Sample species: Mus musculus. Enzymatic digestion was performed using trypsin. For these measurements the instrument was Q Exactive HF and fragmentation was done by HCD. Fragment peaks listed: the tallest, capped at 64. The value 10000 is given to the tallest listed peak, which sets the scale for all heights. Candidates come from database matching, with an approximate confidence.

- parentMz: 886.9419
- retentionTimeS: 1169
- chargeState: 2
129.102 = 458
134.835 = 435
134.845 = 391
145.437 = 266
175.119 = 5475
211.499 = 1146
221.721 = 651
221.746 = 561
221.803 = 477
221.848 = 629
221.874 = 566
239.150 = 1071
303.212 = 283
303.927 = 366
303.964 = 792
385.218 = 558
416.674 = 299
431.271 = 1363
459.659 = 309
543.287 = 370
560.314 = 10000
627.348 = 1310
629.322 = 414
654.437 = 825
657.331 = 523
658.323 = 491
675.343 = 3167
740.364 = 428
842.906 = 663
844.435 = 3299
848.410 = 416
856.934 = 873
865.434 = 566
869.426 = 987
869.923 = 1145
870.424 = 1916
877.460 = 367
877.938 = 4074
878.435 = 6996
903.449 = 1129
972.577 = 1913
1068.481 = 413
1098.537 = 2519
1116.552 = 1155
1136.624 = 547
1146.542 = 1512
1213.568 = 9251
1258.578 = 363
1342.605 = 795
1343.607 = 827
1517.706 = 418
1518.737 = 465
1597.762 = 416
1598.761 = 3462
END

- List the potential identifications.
  VRELENEVEN[+0.9840]EQKR
ID confidence: 0.99
Other candidates: none in contention

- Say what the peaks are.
  y1 = 175.119; y2 = 303.212; y3 = 431.271; y4 = 560.314; y5 = 675.343; y7 = 903.449; y9 = 1146.542; y12 = 1517.706; b3 = 385.218; b5 = 627.348; b7 = 870.424; b9 = 1098.537; b10 = 1213.568; b11 = 1342.605; b13 = 1598.761; y4-NH3 = 543.287; y5-H2O = 657.331; b2-NH3 = 239.150; prec-H2O++ = 877.938; prec-NH3++ = 878.435; b11 M+1 = 1343.607

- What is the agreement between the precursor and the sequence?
  Calculation gives m/z 886.9423, hence an error of -0.5 ppm.

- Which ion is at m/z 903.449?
  m/z 903.449 is due to y7, that is, the last 7 residues (VENEQKR), charge 1+.